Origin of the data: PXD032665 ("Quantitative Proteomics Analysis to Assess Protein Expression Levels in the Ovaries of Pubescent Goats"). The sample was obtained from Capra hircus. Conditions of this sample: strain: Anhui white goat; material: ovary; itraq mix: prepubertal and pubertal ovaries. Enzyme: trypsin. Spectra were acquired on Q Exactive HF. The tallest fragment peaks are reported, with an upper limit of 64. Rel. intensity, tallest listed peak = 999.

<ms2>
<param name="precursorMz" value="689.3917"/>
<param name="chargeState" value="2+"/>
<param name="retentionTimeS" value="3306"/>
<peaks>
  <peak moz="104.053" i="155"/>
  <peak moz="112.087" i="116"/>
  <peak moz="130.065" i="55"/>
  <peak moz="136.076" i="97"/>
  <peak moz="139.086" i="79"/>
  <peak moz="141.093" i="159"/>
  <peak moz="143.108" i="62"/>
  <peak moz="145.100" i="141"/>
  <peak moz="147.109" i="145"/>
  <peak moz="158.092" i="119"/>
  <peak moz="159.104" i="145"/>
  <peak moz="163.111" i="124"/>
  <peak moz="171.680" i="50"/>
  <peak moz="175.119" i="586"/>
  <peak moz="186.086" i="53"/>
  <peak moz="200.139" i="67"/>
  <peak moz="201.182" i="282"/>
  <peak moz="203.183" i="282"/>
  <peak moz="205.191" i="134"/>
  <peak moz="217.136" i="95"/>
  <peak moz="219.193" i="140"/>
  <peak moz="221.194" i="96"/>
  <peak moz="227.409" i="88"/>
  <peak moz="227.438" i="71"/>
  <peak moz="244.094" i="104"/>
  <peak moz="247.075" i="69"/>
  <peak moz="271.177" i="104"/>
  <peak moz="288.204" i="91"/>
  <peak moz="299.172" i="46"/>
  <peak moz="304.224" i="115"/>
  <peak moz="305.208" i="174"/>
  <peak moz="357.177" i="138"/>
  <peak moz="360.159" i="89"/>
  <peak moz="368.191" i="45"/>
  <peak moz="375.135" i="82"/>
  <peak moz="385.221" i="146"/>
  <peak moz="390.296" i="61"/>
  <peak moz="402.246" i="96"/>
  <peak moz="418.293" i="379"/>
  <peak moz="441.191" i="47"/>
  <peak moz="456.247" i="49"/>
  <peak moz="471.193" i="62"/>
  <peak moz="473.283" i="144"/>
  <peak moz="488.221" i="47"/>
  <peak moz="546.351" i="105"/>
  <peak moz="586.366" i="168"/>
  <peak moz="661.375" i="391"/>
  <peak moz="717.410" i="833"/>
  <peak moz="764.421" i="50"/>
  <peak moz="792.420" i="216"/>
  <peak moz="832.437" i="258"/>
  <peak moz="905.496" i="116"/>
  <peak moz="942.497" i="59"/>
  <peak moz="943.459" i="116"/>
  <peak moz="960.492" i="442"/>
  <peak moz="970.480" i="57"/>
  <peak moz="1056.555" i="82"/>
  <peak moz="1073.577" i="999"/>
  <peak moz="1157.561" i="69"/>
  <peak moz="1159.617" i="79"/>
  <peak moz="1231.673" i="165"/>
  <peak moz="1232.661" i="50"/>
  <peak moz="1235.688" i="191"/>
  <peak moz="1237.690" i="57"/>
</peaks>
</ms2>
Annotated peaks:
104.053: Imm-M
112.087: Imm-R-NH3
158.092: y1-NH3
175.119: y1
186.086: int AN
244.094: int QD
247.075: int DM
271.177: y2-NH3
288.204: y2
299.172: int LAN
360.159: int DML
375.135: int QDM
385.221: y3-NH3
390.296: a1
402.246: y3
418.293: b1
473.283: y4
546.351: b2
586.366: y5
661.375: b3
717.410: y6
792.420: b4
832.437: y7
905.496: b5
942.497: y8-H2O
943.459: y8-NH3
960.492: y8
1073.577: b7-NH3
First choice: [iTRAQ8plex]-LQDMLANLR
Match probability: 0.99
Mods: an iTRAQ 8-plex tag on the N-terminus; Matched intensity: 62%; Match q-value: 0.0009; Precursor neutral mass: 1376.769 Da